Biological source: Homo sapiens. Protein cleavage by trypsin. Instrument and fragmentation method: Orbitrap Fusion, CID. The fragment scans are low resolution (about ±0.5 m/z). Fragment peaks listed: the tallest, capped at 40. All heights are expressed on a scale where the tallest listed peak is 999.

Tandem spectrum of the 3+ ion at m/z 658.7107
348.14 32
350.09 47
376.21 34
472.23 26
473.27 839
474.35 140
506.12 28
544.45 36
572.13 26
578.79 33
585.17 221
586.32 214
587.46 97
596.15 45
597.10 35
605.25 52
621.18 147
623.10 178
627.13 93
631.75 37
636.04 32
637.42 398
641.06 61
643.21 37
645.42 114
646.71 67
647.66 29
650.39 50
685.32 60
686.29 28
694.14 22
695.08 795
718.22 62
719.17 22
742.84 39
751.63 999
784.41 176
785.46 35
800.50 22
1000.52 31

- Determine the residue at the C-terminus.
  Residue: lysine (K).

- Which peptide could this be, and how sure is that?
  {"[TMT6plex]-DGK[Acetyl]LVSESSDVLPK[TMT6plex]": "99%"}

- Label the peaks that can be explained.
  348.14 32 ?
350.09 47 ?
376.21 34 y1
472.23 26 ?
473.27 839 y2
474.35 140 y2 isotope
506.12 28 ?
544.45 36 ?
572.13 26 b3
578.79 33 ?
585.17 221 ?
586.32 214 y3
587.46 97 y3 isotope
596.15 45 ?
597.10 35 ?
605.25 52 ?
621.18 147 ?
623.10 178 ?
627.13 93 ?
631.75 37 ?
636.04 32 ?
637.42 398 ?
641.06 61 ?
643.21 37 ?
645.42 114 y10^2 or b10^2
646.71 67 ?
647.66 29 ?
650.39 50 ?
685.32 60 ?
686.29 28 ?
694.14 22 ?
695.08 795 b11^2
718.22 62 ?
719.17 22 ?
742.84 39 ?
751.63 999 b12^2
784.41 176 b5
785.46 35 b5 isotope
800.50 22 y5
1000.52 31 b7

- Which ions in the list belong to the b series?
  b3, b5, b7, b11 and b12.

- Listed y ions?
  y1, y2, y3 and y5.

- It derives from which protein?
  Keratin, type II cytoskeletal 8 (KRT8, P05787), residues 470 to 483.

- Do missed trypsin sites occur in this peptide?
  Count: 0.